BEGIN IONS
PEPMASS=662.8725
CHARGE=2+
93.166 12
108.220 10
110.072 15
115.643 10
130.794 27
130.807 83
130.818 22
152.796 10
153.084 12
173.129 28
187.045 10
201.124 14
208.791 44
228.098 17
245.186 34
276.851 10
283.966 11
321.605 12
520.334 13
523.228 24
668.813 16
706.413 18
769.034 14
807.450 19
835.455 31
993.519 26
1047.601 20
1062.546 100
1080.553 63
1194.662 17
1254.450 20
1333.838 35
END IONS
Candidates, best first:
1) HRILWESASLL (99%)
Molecular formula: C61H97N17O16
Monoisotopic mass: 1323.7299 Da
Share of listed intensity explained: 38%
Protein: Complement C3 (C3, Q2UVX4)
Neutral mass: 1323.730 Da
Fragment matches: imm. H (110.072), y2+ (245.186), b4+ (520.334), b5+ (706.413), b6+ (835.455), b8+ (993.519), b9-H2O+ (1062.546), b9+ (1080.553)

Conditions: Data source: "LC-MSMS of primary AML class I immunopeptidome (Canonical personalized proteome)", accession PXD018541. This sample is of Homo sapiens origin. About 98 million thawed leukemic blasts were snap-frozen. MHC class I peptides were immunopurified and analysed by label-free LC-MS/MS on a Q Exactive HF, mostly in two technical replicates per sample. The sample: material: leukemic blasts; clinical group: acute myeloid leukemia; extract: MHC class I peptides. Sample preparation did not include digestion with a protease. Mass spectrometer used: Q Exactive HF.